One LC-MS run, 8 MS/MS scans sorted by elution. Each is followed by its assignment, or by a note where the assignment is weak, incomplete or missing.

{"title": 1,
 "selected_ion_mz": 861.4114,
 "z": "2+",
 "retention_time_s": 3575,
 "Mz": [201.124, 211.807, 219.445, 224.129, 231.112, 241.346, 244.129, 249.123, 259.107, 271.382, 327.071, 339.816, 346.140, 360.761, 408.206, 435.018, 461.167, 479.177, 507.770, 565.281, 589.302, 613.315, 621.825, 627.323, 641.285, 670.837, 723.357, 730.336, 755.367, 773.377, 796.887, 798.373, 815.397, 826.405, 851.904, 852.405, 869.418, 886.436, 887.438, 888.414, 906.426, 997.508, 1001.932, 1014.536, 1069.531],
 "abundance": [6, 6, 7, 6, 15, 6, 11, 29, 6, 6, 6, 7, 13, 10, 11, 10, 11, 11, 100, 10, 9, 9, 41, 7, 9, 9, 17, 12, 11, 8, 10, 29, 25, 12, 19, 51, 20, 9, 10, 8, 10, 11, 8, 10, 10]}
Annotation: 244.129 = int DK, 249.123 = a2, 259.107 = b2-H2O, 346.140 = b3-H2O, 461.167 = b4-H2O, 479.177 = b4, 507.770 = y8^2, 565.281 = y9^2, 589.302 = y4, 613.315 = y10-NH3^2, 621.825 = y10^2, 641.285 = int PEERE, 798.373 = y6-NH3, 815.397 = y6, 851.904 = prec-H2O^2, 852.405 = prec-NH3^2, 869.418 = y7-NH3, 886.436 = y7, 887.438 = y7 13C, 888.414 = b8-H2O, 906.426 = b8, 997.508 = y8-NH3, 1014.536 = y8
Peptide call: EFSDIDKAPEERER as its M+1 isotope
Posterior probability: 0.90
Mods: none | Explained intensity: 69% | Species: Chlorobaculum tepidum | Residues the ladder does not order: E1-D4, P9-E10, E11-R14

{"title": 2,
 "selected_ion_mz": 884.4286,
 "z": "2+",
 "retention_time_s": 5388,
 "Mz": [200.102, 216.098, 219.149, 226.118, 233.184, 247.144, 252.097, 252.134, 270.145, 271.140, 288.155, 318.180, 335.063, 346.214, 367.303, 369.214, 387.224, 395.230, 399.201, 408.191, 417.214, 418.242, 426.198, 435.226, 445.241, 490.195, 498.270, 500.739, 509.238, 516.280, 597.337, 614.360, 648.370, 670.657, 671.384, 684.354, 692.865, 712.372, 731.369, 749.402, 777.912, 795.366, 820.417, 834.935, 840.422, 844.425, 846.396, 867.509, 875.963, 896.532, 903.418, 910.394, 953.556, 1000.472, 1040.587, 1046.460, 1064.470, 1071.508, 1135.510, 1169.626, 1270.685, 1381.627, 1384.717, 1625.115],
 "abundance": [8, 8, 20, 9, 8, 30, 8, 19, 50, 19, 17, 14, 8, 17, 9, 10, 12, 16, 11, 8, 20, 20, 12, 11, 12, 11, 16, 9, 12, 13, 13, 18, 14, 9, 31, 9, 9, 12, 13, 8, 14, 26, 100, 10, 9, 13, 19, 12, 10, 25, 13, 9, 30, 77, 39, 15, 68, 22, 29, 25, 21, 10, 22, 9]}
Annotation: 216.098 = int GGT, 226.118 = int APG, 270.145 = b3-H2O, 288.155 = b3, 318.180 = int FVA, 346.214 = int VFV, 369.214 = b4-H2O, 387.224 = b4, 408.191 = y4, 435.226 = int STVF, 445.241 = y5-CH4SO, 509.238 = y5, 516.280 = b5-H2O, 731.369 = y9-CH4SO, 795.366 = y9, 846.396 = y10-CH4SO, 903.418 = y11-CH4SO, 910.394 = y10, 1000.472 = y12-CH4SO, 1046.460 = y12-H2O, 1064.470 = y12, 1071.508 = y13-CH4SO, 1135.510 = y13
Peptide call: VSTVFVAPGN(+0.98)GGTATM(+15.99)GGK
Posterior probability: 0.90
Mods: deamidation on N10 and oxidation on M16 | Explained intensity: 40% | Species: Chlorobaculum tepidum | Residues the ladder does not order: V1-T3, F5-V6, P8-G9, G11-A14, M16-K19

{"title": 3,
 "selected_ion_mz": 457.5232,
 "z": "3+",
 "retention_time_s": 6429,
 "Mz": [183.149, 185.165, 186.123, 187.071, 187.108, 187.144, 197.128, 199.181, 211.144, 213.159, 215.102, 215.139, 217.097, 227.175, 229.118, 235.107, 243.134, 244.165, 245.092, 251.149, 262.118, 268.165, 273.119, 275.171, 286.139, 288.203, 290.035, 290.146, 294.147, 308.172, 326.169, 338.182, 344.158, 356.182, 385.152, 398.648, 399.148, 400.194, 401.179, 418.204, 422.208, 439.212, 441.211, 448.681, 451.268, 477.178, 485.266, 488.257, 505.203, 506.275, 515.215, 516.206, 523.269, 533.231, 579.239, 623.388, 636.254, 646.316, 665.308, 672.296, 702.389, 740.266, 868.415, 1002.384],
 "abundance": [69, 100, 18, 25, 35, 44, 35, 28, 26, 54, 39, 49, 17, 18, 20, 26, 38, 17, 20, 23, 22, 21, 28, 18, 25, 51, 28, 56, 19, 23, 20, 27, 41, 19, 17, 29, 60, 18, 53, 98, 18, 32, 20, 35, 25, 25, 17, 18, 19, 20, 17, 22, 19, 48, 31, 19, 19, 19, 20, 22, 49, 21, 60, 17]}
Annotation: none made
Peptide call: unidentified

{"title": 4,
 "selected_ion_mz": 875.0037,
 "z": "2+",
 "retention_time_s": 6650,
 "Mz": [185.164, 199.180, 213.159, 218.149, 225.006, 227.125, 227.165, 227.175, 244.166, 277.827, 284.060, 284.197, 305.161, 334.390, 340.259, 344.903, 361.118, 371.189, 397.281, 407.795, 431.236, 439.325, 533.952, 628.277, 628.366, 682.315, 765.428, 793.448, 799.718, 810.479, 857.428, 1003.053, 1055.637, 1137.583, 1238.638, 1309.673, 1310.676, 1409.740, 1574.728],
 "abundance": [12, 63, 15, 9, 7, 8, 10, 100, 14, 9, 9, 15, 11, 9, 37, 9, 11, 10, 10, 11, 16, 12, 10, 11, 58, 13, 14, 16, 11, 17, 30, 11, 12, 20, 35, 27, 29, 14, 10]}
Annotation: 185.164 = int IV-CO, 199.180 = a2, 213.159 = int IV, 218.149 = y2, 227.175 = b2, 284.197 = int IVA, 340.259 = b3, 397.281 = int IIVA, 439.325 = b4, 628.366 = y6, 765.428 = y7, 1137.583 = y11, 1238.638 = y12, 1309.673 = y13, 1310.676 = y13 13C
Peptide call: IIIVATGSEVHPALEAK as its M+1 isotope
Posterior probability: 0.99
Mods: none | Explained intensity: 61% | Species: Chlorobaculum tepidum | Residues the ladder does not order: G7-V10, P12-E15, A16-K17

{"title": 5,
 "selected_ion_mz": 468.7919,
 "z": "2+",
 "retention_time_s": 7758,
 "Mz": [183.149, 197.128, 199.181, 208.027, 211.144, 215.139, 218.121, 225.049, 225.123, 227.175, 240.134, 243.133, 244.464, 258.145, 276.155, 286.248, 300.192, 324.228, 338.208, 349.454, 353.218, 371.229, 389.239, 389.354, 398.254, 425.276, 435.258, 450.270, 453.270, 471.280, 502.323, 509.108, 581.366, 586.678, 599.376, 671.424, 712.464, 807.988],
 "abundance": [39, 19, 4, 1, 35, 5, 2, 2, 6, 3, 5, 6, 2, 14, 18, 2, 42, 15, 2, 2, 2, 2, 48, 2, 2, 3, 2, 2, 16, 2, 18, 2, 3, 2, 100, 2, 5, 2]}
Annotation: 183.149 = int LP-CO, 197.128 = a2, 199.181 = int LL-CO, 211.144 = int LP, 215.139 = int LE-CO, 225.123 = b2, 227.175 = int LL, 243.133 = int LE, 258.145 = y2-H2O, 276.155 = y2, 300.192 = y5^2, 324.228 = int LLP, 338.208 = b3, 371.229 = y3-H2O, 389.239 = y3, 435.258 = b4, 453.270 = int PILE, 502.323 = y4, 581.366 = y5-H2O, 599.376 = y5, 712.464 = y6
Peptide call: (-18.01)-ELLPILEK
Posterior probability: 0.75

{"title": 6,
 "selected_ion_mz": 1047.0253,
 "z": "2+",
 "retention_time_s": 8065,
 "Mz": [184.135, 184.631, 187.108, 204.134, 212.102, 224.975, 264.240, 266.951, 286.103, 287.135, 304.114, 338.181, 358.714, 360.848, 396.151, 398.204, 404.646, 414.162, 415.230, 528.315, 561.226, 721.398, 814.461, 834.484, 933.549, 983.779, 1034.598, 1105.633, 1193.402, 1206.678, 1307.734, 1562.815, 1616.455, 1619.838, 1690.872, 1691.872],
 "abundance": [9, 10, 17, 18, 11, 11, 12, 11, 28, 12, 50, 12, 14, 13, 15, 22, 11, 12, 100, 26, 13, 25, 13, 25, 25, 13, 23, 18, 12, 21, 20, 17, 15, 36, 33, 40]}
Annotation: 286.103 = b3-H2O, 304.114 = b3, 338.181 = y2, 721.398 = y6, 834.484 = y7, 933.549 = y8, 1034.598 = y9, 1105.633 = y10, 1206.678 = y11, 1307.734 = y12, 1562.815 = y15, 1619.838 = y16, 1690.872 = y17, 1691.872 = y17 13C
Peptide call: TSDVAGD(-18.01)GTTTATVLAQAIYR
Posterior probability: 0.45
Close rivals: TSDVAGDGT(-18.01)TTATVLAQAIYR (confidence 0.45)
Species: Chlorobaculum tepidum

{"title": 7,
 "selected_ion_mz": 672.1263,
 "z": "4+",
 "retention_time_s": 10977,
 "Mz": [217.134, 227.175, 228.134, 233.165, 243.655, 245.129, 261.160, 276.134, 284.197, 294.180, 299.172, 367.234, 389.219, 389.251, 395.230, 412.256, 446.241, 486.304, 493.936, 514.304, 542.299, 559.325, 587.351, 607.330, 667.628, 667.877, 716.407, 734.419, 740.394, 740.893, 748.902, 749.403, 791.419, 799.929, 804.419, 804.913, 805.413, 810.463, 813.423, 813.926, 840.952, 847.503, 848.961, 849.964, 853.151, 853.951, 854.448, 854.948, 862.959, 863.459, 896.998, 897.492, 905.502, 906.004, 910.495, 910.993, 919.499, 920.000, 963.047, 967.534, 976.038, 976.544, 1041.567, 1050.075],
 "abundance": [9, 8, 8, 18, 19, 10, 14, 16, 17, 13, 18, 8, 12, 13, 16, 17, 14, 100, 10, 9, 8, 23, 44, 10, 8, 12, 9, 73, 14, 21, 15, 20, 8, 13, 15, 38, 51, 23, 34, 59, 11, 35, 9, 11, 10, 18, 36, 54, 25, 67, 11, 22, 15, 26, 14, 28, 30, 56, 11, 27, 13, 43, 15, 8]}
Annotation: 227.175 = int IL, 228.134 = int QV, 233.165 = int FL-CO, 243.655 = y4^2, 261.160 = int FL, 294.180 = y5^2, 389.251 = y3, 486.304 = y4, 587.351 = y5, 667.628 = prec-H2O^4, 667.877 = prec-NH3^4, 716.407 = y6-H2O, 734.419 = y6, 740.394 = b12-H2O^2, 740.893 = b12-NH3^2, 749.403 = b12^2, 804.913 = b13-H2O^2, 805.413 = b13-NH3^2, 810.463 = y20^3, 813.926 = b13^2, 847.503 = y7, 853.151 = y21^3, 854.448 = b14-H2O^2, 854.948 = b14-NH3^2, 863.459 = b14^2, 910.993 = b15-H2O^2, 920.000 = b15^2, 967.534 = b16-H2O^2, 976.544 = b16^2, 1041.567 = b17-NH3^2, 1050.075 = b17^2
Peptide call: QQVRPEFLN(+0.98)RIDEVILFTPLTR
Posterior probability: 0.45
Close rivals: QQ(+0.98)VRPEFLNRIDEVILFTPLTR (confidence 0.20); Q(+0.98)QVRPEFLNRIDEVILFTPLTR (confidence 0.05); QQVRPEFLNRIDEVILFTPLTR as its M+1 isotope (confidence 0.05)

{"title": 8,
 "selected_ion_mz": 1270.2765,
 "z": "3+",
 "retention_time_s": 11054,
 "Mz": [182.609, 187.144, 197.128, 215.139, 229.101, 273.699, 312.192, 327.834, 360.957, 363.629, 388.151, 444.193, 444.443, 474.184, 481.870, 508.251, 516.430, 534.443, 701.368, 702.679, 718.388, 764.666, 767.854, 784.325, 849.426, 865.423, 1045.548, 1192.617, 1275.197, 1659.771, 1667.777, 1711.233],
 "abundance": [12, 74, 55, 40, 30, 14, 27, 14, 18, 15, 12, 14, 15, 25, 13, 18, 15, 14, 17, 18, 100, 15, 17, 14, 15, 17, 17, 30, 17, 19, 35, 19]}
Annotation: 187.144 = a2, 197.128 = b2-H2O, 215.139 = b2, 229.101 = int PM, 312.192 = b3, 474.184 = int PMMN, 508.251 = y4, 718.388 = y6, 849.426 = y7, 1045.548 = y9-CH4SO, 1192.617 = b11-H2O
Peptide call: TLPVPMMNVLNGGAHADNTVDFQEFM(+15.99)IMPIGFER as its M+1 isotope
Posterior probability: 0.20
Close rivals: TLPVPMMNVLNGGAHADNTVDFQEFMIM(+15.99)PIGFER as its M+1 isotope (confidence 0.15); TLPVPM(+15.99)MNVLNGGAHADNTVDFQEFMIMPIGFER as its M+1 isotope (confidence 0.10); TLPVPMM(+15.99)NVLNGGAHADNTVDFQEFMIMPIGFER as its M+1 isotope (confidence 0.10)

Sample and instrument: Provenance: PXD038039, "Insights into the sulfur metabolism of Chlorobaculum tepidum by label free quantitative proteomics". The sample derives from Chlorobaculum tepidum TLS. Sample conditions: material: whole cell lysate; time: 40 hours post incubation. Proteins were digested with trypsin. Peptides were fragmented with HCD.